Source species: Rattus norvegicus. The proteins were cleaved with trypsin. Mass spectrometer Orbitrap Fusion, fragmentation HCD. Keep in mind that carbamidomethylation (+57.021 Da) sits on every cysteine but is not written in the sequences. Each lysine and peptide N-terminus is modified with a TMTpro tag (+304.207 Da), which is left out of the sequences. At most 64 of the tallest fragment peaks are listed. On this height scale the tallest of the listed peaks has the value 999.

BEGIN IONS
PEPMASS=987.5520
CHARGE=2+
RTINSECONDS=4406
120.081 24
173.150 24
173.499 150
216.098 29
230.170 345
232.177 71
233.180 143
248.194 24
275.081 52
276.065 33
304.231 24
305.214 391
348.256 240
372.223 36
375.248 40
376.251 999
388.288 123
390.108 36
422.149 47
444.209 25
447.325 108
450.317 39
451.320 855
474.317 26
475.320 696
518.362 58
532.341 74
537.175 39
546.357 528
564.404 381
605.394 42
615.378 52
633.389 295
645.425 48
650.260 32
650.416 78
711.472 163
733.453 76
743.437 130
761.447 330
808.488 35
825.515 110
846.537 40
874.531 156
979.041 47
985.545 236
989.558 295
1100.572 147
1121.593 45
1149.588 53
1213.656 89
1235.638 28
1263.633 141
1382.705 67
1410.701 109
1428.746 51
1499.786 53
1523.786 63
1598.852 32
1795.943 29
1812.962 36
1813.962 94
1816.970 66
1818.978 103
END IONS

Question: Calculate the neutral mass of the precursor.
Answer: 1973.089 Da; that is (m/z − 1.00728) times 2.

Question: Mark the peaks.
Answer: immonium F 120.081, int SQ 216.098, int CN 275.081, int DC 276.065, whole tag 305.214, a1 348.256, b1 376.251, int DCN 390.108, int CNF 422.149, int SQLD 444.209, a2 447.325, y1 451.320, b2 475.320, a3 518.362, int DCNF 537.175, b3 546.357, y2 564.404, a4 605.394, b4-H2O 615.378, b4 633.389, y3 711.472, a5 733.453, b5-H2O 743.437, b5 761.447, y4-NH3 808.488, y4 825.515, a6 846.537, b6 874.531, p-NH3++ 979.041, y5 985.545, b7 989.558, y6 1100.572, a8 1121.593, b8 1149.588, y7 1213.656, a9 1235.638, b9 1263.633, a10 1382.705, b10 1410.701, y9 1428.746, y10 1499.786, b11 1523.786, y11 1598.852

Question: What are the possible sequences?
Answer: AVASQLDCNFLK 0.99

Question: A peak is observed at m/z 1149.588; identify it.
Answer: The ion observed at m/z 1149.588 is b8. It represents the first 8 residues (AVASQLDC), charge 1+.

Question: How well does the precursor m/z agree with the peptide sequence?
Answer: The m/z should be 987.5523 in theory, so the error is -0.3 ppm.